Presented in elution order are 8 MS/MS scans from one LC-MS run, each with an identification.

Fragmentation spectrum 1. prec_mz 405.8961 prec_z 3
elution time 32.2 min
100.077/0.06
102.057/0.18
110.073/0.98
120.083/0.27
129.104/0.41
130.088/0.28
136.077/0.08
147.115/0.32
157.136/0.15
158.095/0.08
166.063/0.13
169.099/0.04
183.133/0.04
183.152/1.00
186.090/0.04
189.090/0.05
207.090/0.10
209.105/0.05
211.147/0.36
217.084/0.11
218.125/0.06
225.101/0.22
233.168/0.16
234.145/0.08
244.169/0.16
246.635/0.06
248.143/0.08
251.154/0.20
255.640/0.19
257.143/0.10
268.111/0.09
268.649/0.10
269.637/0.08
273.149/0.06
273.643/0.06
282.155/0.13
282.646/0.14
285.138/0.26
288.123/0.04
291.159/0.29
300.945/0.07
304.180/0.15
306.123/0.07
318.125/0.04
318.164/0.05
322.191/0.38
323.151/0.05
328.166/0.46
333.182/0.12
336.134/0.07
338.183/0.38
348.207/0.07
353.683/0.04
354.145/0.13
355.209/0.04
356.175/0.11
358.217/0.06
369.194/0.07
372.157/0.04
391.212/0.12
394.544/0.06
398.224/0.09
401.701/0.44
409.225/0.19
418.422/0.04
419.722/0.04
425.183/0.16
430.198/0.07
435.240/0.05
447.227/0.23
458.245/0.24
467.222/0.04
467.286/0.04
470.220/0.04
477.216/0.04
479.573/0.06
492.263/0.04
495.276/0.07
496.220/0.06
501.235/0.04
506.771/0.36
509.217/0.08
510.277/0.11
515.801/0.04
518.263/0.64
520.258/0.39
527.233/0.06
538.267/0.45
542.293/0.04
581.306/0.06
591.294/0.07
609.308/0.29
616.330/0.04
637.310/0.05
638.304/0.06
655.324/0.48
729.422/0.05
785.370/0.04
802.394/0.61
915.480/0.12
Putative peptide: NASTLLDKEPK
Estimated probability: 90%
Next best: none found
Formula: C52H90N14O19 | Explained intensity: 11% | Residues the ladder does not order: N1-A2, S3-L5, K8-E9
Peak identities:
- 147.115: y1
- 244.169: y2
- 251.154: y4^2+
- 616.330: y5
- 729.422: y6
- 515.801: y9^2+
- 186.090: b2
- 129.104: y1-H2O
- 130.088: y1-NH3
- 158.095: a2
- 102.057: Imm-E
Probably mixed in: AIHSEAPIFHANGEK, charge 4, m/z 405.96; its peaks: b3 322.191, y3 333.182, b4 409.225, y4 447.227, y5 518.263, b5 538.267, b6 609.308, y6 655.324, y7 802.394, y8 915.480

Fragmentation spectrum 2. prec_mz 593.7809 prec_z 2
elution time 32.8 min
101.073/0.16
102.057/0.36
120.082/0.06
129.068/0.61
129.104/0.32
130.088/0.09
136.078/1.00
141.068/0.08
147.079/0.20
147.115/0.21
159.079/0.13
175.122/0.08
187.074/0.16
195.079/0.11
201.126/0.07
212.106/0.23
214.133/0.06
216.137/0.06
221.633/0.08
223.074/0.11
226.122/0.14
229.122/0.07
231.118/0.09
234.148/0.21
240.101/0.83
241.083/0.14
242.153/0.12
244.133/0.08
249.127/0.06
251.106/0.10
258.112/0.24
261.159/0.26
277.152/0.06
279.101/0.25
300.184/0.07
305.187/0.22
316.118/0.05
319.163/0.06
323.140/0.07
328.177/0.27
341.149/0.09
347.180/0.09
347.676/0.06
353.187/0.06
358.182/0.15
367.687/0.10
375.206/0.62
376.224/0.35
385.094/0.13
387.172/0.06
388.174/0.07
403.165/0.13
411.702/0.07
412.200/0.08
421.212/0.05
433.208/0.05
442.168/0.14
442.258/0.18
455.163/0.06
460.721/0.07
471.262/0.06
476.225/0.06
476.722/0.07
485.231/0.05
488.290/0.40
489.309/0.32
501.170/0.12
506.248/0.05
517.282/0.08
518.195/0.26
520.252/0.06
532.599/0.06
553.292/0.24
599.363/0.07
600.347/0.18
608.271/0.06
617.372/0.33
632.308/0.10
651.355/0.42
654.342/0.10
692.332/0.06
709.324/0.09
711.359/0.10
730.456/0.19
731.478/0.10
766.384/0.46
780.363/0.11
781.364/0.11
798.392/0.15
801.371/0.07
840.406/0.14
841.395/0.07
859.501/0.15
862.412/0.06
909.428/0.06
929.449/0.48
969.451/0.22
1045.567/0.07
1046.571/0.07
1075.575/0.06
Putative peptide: EQYDYINNK
Estimated probability: 99%
Next best: none found
Formula: C52H75N13O19 | Explained intensity: 42% | Organism: Carnobacterium divergens | Residues the ladder does not order: E1-Q2
Peak identities:
- 147.115: y1
- 261.159: y2
- 375.206: y3
- 488.290: y4
- 651.355: y5
- 766.384: y6
- 929.449: y7
- 258.112: b2
- 129.104: y1-H2O
- 130.088: y1-NH3
- 244.133: y2-NH3
- 471.262: y4-NH3
- 520.252: y8-H2O^2+
- 240.101: b2-H2O
- 241.083: b2-NH3
- 403.165: b3-H2O
- 518.195: b4-H2O
- 102.057: a1
- 442.168: int. YDY
- 101.073: Imm-Q
- 136.078: Imm-Y

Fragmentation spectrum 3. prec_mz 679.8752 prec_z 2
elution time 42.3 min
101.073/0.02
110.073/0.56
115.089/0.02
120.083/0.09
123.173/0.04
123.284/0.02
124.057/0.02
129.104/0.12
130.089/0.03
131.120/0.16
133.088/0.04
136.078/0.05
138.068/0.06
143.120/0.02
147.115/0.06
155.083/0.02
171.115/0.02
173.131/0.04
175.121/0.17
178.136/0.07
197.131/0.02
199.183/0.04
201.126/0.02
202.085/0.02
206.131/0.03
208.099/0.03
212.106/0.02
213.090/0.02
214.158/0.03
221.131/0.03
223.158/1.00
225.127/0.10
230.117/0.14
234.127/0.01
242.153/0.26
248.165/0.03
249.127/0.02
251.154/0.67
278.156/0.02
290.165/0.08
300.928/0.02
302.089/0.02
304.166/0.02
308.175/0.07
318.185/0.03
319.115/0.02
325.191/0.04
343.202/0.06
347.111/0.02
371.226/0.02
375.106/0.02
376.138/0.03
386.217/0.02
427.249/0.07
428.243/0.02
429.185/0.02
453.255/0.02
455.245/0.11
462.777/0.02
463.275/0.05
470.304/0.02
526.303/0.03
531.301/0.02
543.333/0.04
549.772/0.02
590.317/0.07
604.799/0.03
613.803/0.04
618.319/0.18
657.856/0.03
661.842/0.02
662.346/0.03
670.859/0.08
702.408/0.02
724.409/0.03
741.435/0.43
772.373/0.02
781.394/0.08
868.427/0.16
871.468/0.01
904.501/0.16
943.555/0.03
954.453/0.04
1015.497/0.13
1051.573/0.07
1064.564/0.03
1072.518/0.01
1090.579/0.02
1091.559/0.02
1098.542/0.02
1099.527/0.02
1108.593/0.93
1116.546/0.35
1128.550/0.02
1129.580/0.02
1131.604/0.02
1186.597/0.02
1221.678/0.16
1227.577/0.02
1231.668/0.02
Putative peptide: HIGFYPTPSAIR
Estimated probability: 99%
Next best: none found
Formula: C64H95N17O16 | Explained intensity: 58% | Organism: Carnobacterium divergens | Residues the ladder does not order: P6-T7, P8-I11
Peak identities:
- 175.121: y1
- 543.333: y5
- 741.435: y7
- 904.501: y8
- 1051.573: y9
- 1108.593: y10
- 1221.678: y11
- 251.154: b2
- 308.175: b3
- 455.245: b4
- 526.303: y5-NH3
- 724.409: y7-NH3
- 1090.579: y10-H2O
- 1091.559: y10-NH3
- 290.165: b3-H2O
- 223.158: a2
- 427.249: a4
- 143.120: int. IG-CO
- 171.115: int. IG
- 318.185: int. IGF
- 110.073: Imm-H
- 120.083: Imm-F
- 136.078: Imm-Y

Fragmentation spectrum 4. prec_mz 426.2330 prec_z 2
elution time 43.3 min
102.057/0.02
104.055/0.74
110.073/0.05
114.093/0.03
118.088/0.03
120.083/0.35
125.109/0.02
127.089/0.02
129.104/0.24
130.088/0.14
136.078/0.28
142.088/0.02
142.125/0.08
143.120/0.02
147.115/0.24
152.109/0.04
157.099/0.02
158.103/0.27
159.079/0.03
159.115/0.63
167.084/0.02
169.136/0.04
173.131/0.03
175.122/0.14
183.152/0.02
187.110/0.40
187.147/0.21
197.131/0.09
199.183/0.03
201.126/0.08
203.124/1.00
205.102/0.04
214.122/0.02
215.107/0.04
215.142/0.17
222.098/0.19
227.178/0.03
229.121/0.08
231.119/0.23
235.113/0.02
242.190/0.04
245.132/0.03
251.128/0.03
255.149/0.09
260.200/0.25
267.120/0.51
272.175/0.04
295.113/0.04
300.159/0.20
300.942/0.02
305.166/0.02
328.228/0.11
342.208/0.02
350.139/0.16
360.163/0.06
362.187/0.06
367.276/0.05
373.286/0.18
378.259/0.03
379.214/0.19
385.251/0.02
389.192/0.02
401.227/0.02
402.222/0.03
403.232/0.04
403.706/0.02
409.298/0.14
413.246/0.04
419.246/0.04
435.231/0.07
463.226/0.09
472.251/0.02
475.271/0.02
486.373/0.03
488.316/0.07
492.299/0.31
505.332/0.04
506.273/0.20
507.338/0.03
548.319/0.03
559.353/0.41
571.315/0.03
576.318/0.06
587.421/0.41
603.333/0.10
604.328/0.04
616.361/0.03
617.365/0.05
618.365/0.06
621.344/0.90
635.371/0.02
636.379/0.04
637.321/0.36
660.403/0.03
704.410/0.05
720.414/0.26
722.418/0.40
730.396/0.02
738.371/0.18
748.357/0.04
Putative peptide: MVEIGFR
Estimated probability: 99%
Next best: none found
Formula: C38H62N10O10S | Explained intensity: 35% | Residues the ladder does not order: G5-F6
Peak identities:
- 175.122: y1
- 379.214: y3
- 492.299: y4
- 621.344: y5
- 720.414: y6
- 231.119: b2
- 360.163: b3
- 305.166: y2-NH3
- 362.187: y3-NH3
- 475.271: y4-NH3
- 603.333: y5-H2O
- 203.124: a2
- 300.159: int. EIG
- 342.208: int. VEI
- 102.057: Imm-E
- 104.055: Imm-M
- 120.083: Imm-F

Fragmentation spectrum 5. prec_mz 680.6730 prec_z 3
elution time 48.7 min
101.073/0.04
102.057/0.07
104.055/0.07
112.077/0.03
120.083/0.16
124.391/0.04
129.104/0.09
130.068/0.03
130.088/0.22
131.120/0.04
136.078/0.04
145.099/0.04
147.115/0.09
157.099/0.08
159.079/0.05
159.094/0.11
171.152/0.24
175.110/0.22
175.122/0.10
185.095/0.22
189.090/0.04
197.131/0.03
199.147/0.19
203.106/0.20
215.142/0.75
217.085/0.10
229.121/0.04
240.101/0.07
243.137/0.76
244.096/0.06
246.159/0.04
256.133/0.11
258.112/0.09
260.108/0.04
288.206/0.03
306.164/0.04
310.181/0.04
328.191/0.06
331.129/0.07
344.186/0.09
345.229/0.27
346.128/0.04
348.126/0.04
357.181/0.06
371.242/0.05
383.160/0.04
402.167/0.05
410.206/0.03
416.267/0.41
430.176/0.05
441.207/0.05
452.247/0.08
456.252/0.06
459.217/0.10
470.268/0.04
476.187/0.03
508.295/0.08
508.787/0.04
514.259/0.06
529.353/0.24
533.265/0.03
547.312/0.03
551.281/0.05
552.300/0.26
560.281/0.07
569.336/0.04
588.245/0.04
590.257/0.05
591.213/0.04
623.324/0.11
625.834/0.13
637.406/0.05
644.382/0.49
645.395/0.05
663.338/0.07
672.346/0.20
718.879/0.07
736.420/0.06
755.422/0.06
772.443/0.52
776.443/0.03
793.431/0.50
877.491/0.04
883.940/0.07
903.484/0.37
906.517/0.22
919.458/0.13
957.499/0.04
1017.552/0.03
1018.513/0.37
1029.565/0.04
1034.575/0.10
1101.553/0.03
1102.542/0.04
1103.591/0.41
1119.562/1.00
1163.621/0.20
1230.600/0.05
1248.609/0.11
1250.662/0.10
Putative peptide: TTASNEWFPETMKEQLK
Estimated probability: 99%
Next best: none found
Formula: C90H138N22O30S | Explained intensity: 23% | Residues the ladder does not order: S4-E6, P9-E10, M12-L16
Peak identities:
- 147.115: y1
- 776.443: y6
- 877.491: y7
- 1103.591: y9
- 552.300: y9^2+
- 1250.662: y10
- 625.834: y10^2+
- 718.879: y11^2+
- 883.940: y14^2+
- 919.458: y15^2+
- 203.106: b2
- 129.104: y1-H2O
- 130.088: y1-NH3
- 185.095: b2-H2O
- 256.133: b3-H2O
- 175.110: a2
- 331.129: int. SNE
- 402.167: int. ASNE
- 430.176: int. NEW
- 101.073: Imm-Q
- 102.057: Imm-E
- 104.055: Imm-M
- 120.083: Imm-F
- 159.094: Imm-W
Probably mixed in: LETDMQDIAGLR, charge 2, m/z 681.35; its peaks: y1 175.122, b2 243.137, y2 288.206, b3 344.186, y3 345.229, y4 416.267, b4 459.217, y5 529.353, b5 590.257, y6 644.382, y7 772.443, y8 903.484, y9 1018.513, y10 1119.562, y11 1248.609

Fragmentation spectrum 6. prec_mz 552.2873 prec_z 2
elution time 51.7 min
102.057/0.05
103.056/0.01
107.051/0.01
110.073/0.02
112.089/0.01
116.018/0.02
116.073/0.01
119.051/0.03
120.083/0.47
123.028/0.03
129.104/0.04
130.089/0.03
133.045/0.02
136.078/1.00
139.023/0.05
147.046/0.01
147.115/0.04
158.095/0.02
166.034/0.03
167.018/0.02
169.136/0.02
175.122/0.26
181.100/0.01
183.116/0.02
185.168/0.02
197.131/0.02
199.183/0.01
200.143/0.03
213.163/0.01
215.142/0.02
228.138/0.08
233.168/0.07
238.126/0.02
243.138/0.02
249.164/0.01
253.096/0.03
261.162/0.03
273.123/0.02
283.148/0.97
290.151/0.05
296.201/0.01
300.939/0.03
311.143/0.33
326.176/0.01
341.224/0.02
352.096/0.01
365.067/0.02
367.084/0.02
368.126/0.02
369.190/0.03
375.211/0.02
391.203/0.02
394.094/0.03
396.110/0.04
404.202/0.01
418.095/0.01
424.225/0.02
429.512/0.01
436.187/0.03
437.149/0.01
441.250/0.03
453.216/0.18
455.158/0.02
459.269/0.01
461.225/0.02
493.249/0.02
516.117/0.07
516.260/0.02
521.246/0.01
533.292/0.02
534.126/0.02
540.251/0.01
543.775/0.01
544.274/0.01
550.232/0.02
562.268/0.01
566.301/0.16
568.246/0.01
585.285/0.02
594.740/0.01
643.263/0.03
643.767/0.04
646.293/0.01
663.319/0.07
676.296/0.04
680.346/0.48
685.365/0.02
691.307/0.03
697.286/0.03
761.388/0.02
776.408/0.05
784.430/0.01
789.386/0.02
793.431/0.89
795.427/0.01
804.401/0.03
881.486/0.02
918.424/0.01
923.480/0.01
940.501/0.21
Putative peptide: YFLNLYDR
Estimated probability: 99%
Next best: none found
Formula: C53H74N12O14 | Explained intensity: 78% | Organism: Carnobacterium divergens | Residues the ladder does not order: none
Peak identities:
- 175.122: y1
- 290.151: y2
- 453.216: y3
- 566.301: y4
- 680.346: y5
- 793.431: y6
- 940.501: y7
- 311.143: b2
- 424.225: b3
- 158.095: y1-NH3
- 273.123: y2-NH3
- 436.187: y3-NH3
- 663.319: y5-NH3
- 776.408: y6-NH3
- 923.480: y7-NH3
- 521.246: b4-NH3
- 283.148: a2
- 543.775: p-NH3^2+
- 200.143: int. LN-CO
- 228.138: int. LN
- 233.168: int. FL-CO
- 261.162: int. FL
- 341.224: int. LNL
- 375.211: int. FLN
- 391.203: int. NLY
- 112.089: Imm-R-NH3
- 120.083: Imm-F
- 136.078: Imm-Y
- 544.274: p-NH3^2+ isotope

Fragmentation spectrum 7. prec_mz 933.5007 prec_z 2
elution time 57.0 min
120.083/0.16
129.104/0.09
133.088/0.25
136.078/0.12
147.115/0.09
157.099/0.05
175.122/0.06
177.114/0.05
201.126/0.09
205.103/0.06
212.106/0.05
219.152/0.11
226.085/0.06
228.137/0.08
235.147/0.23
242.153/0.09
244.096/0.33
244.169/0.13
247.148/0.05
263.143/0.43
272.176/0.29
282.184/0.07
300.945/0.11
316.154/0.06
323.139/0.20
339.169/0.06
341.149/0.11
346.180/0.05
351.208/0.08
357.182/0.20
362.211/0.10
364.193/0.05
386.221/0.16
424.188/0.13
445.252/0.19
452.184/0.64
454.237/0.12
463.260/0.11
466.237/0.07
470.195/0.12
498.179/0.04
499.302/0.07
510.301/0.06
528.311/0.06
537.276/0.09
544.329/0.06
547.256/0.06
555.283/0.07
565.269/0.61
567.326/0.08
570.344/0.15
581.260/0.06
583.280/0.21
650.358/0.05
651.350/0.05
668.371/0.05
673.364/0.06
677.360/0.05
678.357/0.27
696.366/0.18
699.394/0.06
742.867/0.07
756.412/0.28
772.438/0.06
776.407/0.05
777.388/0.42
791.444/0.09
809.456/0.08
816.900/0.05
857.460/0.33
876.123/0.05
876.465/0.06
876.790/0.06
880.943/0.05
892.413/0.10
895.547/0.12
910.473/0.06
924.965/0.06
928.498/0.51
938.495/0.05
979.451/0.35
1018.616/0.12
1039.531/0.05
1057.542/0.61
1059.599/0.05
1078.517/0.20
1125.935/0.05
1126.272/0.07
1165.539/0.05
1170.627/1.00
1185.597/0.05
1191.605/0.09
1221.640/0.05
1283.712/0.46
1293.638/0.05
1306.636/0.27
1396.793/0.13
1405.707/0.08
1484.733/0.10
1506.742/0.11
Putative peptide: EPNELILEATGEALNPR
Estimated probability: 98%
Next best: none found
Formula: C80H132N22O29 | Explained intensity: 54% | Residues the ladder does not order: E1-N3
Peak identities:
- 175.122: y1
- 272.176: y2
- 386.221: y3
- 499.302: y4
- 570.344: y5
- 699.394: y6
- 756.412: y7
- 857.460: y8
- 928.498: y9
- 1057.542: y10
- 1170.627: y11
- 1283.712: y12
- 1396.793: y13
- 341.149: b3
- 470.195: b4
- 583.280: b5
- 696.366: b6
- 809.456: b7
- 938.495: b8
- 1039.531: y10-H2O
- 323.139: b3-H2O
- 452.184: b4-H2O
- 565.269: b5-H2O
- 678.357: b6-H2O
- 791.444: b7-H2O
- 555.283: a5
- 668.371: a6
- 212.106: int. PN
- 226.085: int. NE-H2O
- 228.137: int. LN
- 244.096: int. NE
- 339.169: int. NEL-H2O
- 357.182: int. NEL
- 454.237: int. PNEL
- 567.326: int. PNELI

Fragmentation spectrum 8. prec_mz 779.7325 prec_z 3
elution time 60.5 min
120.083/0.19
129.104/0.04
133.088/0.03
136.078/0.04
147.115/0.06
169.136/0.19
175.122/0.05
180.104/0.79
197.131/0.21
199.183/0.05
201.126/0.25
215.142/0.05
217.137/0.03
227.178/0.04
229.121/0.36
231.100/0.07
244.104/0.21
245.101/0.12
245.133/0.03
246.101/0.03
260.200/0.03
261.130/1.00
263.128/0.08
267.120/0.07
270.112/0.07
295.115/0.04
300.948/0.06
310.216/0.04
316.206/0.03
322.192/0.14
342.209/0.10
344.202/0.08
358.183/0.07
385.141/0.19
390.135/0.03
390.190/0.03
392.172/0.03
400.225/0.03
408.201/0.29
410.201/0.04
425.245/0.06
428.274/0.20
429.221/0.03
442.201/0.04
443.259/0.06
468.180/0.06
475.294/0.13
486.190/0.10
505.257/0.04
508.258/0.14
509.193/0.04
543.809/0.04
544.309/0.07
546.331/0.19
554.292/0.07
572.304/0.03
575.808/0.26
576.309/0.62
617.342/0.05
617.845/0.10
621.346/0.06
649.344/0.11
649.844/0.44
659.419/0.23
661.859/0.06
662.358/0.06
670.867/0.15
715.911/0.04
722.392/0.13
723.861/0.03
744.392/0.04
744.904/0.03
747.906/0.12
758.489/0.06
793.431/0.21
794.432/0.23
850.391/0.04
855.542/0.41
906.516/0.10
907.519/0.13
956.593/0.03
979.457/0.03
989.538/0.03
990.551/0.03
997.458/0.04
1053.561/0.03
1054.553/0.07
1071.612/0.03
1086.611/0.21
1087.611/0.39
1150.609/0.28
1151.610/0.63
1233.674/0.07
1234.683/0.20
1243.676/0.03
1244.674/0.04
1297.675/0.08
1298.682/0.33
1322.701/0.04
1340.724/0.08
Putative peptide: DLLTEYDFPGDDTPVIAGSALK
Estimated probability: 99%
Next best: none found
Formula: C105H161N23O37 | Explained intensity: 28% | Residues the ladder does not order: D1-L2, Y6-D7, G10-D11, G18-A20
Peak identities:
- 147.115: y1
- 260.200: y2
- 475.294: y5
- 546.331: y6
- 659.419: y7
- 758.489: y8
- 855.542: y9
- 428.274: y9^2+
- 956.593: y10
- 1071.612: y11
- 1243.676: y13
- 1340.724: y14
- 670.867: y14^2+
- 744.392: y15^2+
- 229.121: b2
- 342.209: b3
- 443.259: b4
- 572.304: b5
- 850.391: b7
- 997.458: b8
- 129.104: y1-H2O
- 1322.701: y14-H2O
- 661.859: y14-H2O^2+
- 662.358: y14-NH3^2+
- 425.245: b4-H2O
- 554.292: b5-H2O
- 979.457: b8-H2O
- 201.126: a2
- 270.112: int. PGD
- 310.216: int. PVI
- 385.141: int. PGDD
- 486.190: int. PGDDT
- 509.193: int. TEYD
- 120.083: Imm-F
- 136.078: Imm-Y
- 1244.674: y13 isotope

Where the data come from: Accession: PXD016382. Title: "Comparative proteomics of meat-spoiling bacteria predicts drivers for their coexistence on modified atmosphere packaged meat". Sample conditions: material: bacterial cells; medium: meat simulation medium; time: exponential growth phase. The protease here was trypsin. Data were collected with HCD fragmentation on Q Exactive HF-X.